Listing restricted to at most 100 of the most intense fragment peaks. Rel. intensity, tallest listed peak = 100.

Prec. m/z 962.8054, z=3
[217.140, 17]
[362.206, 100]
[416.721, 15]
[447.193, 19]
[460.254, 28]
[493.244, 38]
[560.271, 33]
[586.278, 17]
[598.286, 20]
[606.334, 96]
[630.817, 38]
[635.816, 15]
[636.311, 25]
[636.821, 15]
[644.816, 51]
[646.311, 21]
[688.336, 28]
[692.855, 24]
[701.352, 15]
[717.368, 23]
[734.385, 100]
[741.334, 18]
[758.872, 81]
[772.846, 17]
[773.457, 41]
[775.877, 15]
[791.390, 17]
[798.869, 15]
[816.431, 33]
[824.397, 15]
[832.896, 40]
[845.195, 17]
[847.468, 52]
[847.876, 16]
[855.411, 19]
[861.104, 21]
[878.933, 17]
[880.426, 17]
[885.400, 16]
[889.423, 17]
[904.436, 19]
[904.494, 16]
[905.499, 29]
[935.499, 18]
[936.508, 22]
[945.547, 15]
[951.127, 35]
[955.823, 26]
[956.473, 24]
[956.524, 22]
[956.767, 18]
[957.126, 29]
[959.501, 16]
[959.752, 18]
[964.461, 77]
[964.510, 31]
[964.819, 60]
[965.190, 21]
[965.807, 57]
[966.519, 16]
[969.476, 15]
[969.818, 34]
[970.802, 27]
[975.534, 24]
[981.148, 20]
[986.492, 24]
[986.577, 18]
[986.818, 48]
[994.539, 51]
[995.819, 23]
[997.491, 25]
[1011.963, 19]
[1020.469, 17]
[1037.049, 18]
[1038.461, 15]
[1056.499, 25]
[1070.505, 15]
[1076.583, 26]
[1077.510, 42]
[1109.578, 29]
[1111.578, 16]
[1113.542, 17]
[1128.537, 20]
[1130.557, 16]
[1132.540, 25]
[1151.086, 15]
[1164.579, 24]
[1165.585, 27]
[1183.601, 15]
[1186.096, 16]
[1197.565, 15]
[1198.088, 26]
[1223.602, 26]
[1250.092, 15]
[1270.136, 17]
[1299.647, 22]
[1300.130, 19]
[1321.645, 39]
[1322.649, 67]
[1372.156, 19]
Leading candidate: MISDIQKENAGTIDFNDFLQLMSQK
Est. probability: 0.98
Also possible: none in contention
Calculated mass: 2885.3939 Da
Error: +0.2 ppm
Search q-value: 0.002
Measured neutral mass: 2885.394 Da
Order not shown by the fragments: M1-I2, S3-D4, E8-A10, G11-T12, S23-K25
Fragment assignments: 217.140 [a2], 362.206 [y3], 447.193 [b4], 493.244 [y4], 560.271 [b5], 606.334 [y5], 635.816 [b12-H2O²⁺], 636.311 [b12-NH3²⁺], 644.816 [b12²⁺], 688.336 [b6], 692.855 [b13-NH3²⁺], 701.352 [b13²⁺], 717.368 [y6-NH3], 734.385 [y6], 758.872 [b14²⁺], 791.390 [y13-NH3²⁺], 816.431 [b7], 847.468 [y7], 878.933 [y15²⁺], 880.426 [b16-H2O²⁺], 889.423 [b16²⁺], 957.126 [p-NH3³⁺], 994.539 [y8], 1011.963 [b18-NH3²⁺], 1020.469 [b18²⁺], 1109.578 [y9], 1113.542 [b10-NH3], 1130.557 [b10], 1132.540 [b20-NH3²⁺], 1197.565 [b21²⁺], 1223.602 [y10], 1321.645 [y23²⁺]
Probable second peptide in the scan: NDANPQTHAFVTSPDLVTAMILSGDLR, 3+, precursor 961.81. Ions: 460.254 [y4], 773.457 [y7], 904.494 [y8], 975.534 [y9], 1076.583 [y10]

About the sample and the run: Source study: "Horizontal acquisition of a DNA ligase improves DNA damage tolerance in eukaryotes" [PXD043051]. Organism(s): Adineta vaga. Conditions of this sample: material: whole animal soluble protein extract. Proteins were proteolysed with trypsin. Acquired on timsTOF Pro.